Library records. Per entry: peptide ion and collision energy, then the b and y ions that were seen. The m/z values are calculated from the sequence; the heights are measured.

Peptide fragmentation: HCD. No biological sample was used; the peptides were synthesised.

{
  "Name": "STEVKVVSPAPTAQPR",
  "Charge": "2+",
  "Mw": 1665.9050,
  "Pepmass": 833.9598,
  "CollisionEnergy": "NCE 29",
  "peaks": [[189.087,4,"b2"],[272.172,6,"y2"],[318.130,35,"b3"],[400.230,2,"y3"],[417.198,33,"b4"],[545.293,11,"b5"],[625.864,24,"y12(2+)"],[644.361,56,"b6"],[669.368,10,"y6"],[675.399,15,"y13(2+)"],[739.920,2,"y14(2+)"],[740.405,5,"y7"],[743.430,37,"b7"],[830.462,22,"b8"],[837.458,85,"y8"],[924.490,100,"y9"],[998.552,3,"b10"],[1023.558,87,"y10"],[1122.627,61,"y11"],[1250.722,17,"y12"],[1349.790,2,"y13"],[1395.748,3,"b14"]]
}

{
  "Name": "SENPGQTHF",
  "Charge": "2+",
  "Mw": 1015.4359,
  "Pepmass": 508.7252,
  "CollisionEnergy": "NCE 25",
  "peaks": [[166.086,2,"y1"],[217.082,51,"b2"],[303.145,3,"y2"],[331.125,19,"b3"],[343.666,18,"y6(2+)"],[400.688,33,"y7(2+)"],[404.193,6,"y3"],[465.209,1,"y8(2+)"],[532.251,2,"y4"],[589.273,11,"y5"],[686.326,100,"y6"],[800.369,45,"y7"]]
}

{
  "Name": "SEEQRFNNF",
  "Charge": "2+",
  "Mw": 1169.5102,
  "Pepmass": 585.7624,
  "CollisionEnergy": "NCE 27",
  "peaks": [[166.086,30,"y1"],[217.082,100,"b2"],[280.129,28,"y2"],[346.124,16,"b3"],[394.172,7,"y3"],[446.201,12,"b7(2+)"],[474.183,4,"b4"],[477.725,3,"y7(2+)"],[503.223,22,"b8(2+)"],[541.241,3,"y4"],[542.246,2,"y8(2+)"],[630.284,31,"b5"],[697.342,25,"y5"],[777.353,27,"b6"],[825.400,40,"y6"],[891.396,64,"b7"],[954.443,90,"y7"],[1005.438,33,"b8"],[1083.485,1,"y8"]]
}

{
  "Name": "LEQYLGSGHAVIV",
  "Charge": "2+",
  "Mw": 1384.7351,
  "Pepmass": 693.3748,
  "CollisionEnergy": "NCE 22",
  "peaks": [[118.086,5,"y1"],[231.170,95,"y2"],[243.134,33,"b2"],[330.239,2,"y3"],[371.193,40,"b3"],[493.241,1,"b9(2+)"],[528.759,25,"b10(2+)"],[534.256,24,"b4"],[538.335,2,"y5"],[572.311,33,"y11(2+)"],[578.293,100,"b11(2+)"],[595.356,8,"y6"],[634.835,90,"b12(2+)"],[636.833,3,"y12(2+)"],[647.340,35,"b5"],[682.388,9,"y7"],[704.361,7,"b6"],[739.410,61,"y8"],[791.393,3,"b7"],[852.494,26,"y9"],[985.474,2,"b9"],[1015.557,23,"y10"],[1056.511,9,"b10"],[1143.616,13,"y11"],[1155.579,80,"b11"],[1268.663,7,"b12"],[1272.658,1,"y12"]]
}

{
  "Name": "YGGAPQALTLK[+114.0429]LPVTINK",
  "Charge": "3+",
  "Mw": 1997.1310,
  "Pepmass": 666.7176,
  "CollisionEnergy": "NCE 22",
  "peaks": [[147.113,3,"y1"],[221.092,12,"b2"],[261.156,6,"y2"],[278.114,15,"b3"],[336.208,7,"y6(2+)"],[349.151,26,"b4"],[374.240,2,"y3"],[392.750,2,"y7(2+)"],[475.287,4,"y4"],[513.819,6,"y8(2+)"],[570.361,18,"y9(2+)"],[574.262,4,"b6"],[574.356,2,"y5"],[607.830,8,"b11(2+)"],[620.885,10,"y10(2+)"],[645.299,5,"b7"],[664.372,7,"b12(2+)"],[671.409,58,"y6"],[677.427,2,"y11(2+)"],[712.945,4,"y12(2+)"],[758.383,17,"b8"],[784.493,16,"y7"],[825.501,100,"y14(2+)"],[859.431,4,"b9"],[861.020,5,"y15(2+)"],[889.530,26,"y16(2+)"],[918.041,34,"y17(2+)"],[972.515,5,"b10"],[1026.631,8,"y8"],[1139.715,3,"y9"],[1214.653,2,"b11"],[1240.762,3,"y10"],[1327.737,2,"b12"]]
}